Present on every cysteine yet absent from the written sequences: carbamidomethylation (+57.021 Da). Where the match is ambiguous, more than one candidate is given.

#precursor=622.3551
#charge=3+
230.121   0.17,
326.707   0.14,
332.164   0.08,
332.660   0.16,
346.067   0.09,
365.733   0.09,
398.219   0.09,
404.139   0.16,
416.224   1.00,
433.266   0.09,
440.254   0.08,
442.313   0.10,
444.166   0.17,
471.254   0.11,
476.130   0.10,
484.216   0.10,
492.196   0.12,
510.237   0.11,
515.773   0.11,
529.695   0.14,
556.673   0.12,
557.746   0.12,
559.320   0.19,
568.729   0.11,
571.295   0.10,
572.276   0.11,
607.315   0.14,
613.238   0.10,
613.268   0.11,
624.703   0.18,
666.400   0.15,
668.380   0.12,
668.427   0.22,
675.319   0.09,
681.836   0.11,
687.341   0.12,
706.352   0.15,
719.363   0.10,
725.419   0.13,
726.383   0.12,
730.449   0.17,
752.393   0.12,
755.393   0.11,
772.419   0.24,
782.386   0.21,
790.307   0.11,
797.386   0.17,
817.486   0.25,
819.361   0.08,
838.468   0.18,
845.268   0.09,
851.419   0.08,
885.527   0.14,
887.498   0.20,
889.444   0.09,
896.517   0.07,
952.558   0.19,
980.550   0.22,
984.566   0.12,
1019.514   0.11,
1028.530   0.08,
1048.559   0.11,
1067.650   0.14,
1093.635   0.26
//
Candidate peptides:
1) SIRIIFSYIKLDPGSR	good, 90%
Modifications: none; Chemical formula: C86H141N23O23; Calculated mass: 1864.0571 Da; Intensity explained: 32%; Bonds covered: 5 of 15; Source protein: CUB and zona pellucida-like domain-containing protein 1 (Cuzd1, P70412); Protein positions: 69-84; Observed mass: 1864.043 Da
Peak labels:
ion	m/z
b6²⁺	365.733
y4-H2O	398.219
y4	416.224
b12²⁺	725.419
b6	730.449
y7-NH3	755.393
y7	772.419
b7	817.486
y8	885.527
a8	952.558
b8	980.550
y9	1048.559
b9	1093.635

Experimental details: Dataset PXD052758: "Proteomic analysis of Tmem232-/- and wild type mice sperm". In terms of species, the sample is from Mus musculus. The digest was prepared with trypsin. Acquired on timsTOF Pro. Where isotope peaks gave a fragment's charge, it was converted to its singly charged m/z.